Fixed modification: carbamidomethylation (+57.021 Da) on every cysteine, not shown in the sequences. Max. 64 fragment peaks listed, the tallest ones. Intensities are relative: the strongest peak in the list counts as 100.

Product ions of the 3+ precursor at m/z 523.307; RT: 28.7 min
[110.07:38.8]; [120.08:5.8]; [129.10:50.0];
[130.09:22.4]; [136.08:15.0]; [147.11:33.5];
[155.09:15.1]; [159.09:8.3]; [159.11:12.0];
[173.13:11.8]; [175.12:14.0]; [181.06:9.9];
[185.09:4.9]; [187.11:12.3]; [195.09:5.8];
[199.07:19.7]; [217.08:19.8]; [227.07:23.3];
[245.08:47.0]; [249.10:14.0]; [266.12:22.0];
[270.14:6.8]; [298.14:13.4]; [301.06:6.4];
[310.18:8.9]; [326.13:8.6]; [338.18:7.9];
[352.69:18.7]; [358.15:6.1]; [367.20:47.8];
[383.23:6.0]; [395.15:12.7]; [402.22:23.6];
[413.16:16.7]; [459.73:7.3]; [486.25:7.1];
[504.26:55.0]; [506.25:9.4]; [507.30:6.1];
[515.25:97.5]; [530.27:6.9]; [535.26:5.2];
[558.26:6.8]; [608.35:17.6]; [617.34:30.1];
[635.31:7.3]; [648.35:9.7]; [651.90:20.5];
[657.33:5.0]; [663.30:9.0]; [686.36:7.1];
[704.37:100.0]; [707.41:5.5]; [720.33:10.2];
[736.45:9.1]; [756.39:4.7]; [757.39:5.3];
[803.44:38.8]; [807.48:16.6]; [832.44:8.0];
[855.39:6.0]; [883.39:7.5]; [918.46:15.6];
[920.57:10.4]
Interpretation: HQPTAIIAKTFKGR
P(correct): 0.99
Modified residues: none
Calculated mass: 1566.8994 Da
Explained intensity: 17%
Taxon: Mus musculus
Measured neutral mass: 1566.899 Da
Interpreted peaks: imm(H) 110.07 | b2 266.12 | y12^2 651.90 | y5 608.35 | y7 807.48 | b2-NH3 249.10 | y1 175.12 | y8 920.57 | b6 648.35 | y6 736.45 | y4 507.30 | imm(F) 120.08 | y13-NH3^2 707.41 | b5 535.26

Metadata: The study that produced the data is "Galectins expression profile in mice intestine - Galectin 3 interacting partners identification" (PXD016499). Source species: Mus musculus. Conditions of this sample: strain: C57BL/6; material: jejunum enterocytes. Enzyme: trypsin. Fragmented by HCD.